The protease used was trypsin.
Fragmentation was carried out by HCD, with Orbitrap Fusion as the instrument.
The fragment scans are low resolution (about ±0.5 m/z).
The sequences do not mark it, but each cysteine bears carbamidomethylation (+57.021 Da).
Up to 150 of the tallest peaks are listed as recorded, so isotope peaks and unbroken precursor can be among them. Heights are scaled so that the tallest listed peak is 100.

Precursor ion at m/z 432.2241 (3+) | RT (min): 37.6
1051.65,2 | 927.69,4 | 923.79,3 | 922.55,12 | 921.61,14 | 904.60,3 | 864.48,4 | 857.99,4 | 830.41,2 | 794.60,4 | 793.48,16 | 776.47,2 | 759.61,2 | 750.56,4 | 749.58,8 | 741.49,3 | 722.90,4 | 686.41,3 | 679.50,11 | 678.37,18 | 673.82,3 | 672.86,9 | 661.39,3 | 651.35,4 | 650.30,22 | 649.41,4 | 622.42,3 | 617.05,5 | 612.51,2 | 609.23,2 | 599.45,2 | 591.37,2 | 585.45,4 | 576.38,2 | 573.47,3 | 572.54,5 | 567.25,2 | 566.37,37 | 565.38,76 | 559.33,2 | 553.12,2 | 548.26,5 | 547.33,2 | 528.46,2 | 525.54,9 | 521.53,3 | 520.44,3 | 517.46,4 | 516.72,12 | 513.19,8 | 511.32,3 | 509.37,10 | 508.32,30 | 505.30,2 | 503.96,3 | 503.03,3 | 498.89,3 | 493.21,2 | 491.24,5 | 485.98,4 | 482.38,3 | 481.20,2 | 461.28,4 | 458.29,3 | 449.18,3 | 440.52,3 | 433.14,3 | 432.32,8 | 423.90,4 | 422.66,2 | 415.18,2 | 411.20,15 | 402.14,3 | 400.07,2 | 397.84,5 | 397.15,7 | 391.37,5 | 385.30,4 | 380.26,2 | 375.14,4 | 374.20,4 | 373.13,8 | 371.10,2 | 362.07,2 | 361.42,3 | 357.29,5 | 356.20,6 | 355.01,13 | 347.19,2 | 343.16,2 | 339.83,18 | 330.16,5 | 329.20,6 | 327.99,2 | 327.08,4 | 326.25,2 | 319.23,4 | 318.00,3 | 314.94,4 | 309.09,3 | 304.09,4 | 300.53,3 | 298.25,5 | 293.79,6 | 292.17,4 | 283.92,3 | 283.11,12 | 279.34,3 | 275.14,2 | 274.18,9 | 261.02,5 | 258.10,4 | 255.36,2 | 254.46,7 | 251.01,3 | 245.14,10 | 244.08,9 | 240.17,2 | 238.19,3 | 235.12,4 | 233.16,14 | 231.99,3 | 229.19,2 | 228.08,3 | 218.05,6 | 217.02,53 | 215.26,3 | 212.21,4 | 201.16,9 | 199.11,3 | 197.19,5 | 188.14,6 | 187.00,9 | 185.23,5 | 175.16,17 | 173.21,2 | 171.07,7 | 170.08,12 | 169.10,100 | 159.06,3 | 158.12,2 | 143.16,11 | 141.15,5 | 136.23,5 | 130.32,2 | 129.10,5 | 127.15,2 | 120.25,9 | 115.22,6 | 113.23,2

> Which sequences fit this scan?
#1 LMEGADIGPHVR, confident

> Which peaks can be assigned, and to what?
565.38,y5
217.02,a2
566.37,y5 M+1
508.32,y4
339.83,y6^2+
678.37,y6
175.16,y1
793.48,y7
411.20,y3
921.61,y9
283.11,y5^2+ or y8-18^3+
245.14,b2
509.37,y4 M+1
274.18,y2
864.48,y8
794.60,y7 M+1